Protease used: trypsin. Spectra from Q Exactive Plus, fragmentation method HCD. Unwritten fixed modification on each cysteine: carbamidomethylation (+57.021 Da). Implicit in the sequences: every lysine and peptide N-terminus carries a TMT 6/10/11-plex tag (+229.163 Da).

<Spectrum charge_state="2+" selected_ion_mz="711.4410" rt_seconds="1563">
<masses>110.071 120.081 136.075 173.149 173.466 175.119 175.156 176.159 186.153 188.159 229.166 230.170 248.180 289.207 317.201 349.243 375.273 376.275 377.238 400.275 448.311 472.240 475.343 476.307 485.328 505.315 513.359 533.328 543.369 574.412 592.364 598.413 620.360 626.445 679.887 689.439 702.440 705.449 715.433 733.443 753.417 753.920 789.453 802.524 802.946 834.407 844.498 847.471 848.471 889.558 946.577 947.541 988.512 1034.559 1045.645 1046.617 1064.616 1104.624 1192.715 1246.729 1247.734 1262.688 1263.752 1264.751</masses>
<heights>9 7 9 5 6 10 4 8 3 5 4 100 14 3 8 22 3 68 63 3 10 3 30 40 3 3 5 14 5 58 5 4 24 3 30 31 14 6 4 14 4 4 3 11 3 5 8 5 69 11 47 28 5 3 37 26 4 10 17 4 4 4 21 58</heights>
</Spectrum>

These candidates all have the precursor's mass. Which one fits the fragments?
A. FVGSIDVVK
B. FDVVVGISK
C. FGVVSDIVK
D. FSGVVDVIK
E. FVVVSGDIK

FVGSIDVVK, listed as A.

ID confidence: confident, 99%
Assigned peaks:
y1+ +K 376.275
y2+ +V 475.343
y3+ +V 574.412
y4+ +D 689.439
y5+ +I 802.524
y6+ +S 889.558
y7+ +G 946.577
y8+ +V 1045.645
b1+ +F 377.238
b2+ +V 476.307
b3+ +G 533.328
b4+ +S 620.360
b5+ +I 733.443
b6+ +D 848.471
b7+ +V 947.541
b8+ +V 1046.617
b5-H2O+ 715.433
a1+ 349.243
a2+ 448.311
a4+ 592.364
a5+ 705.449
parent-H2O++ 702.440
immonium F 120.081
whole tag 230.170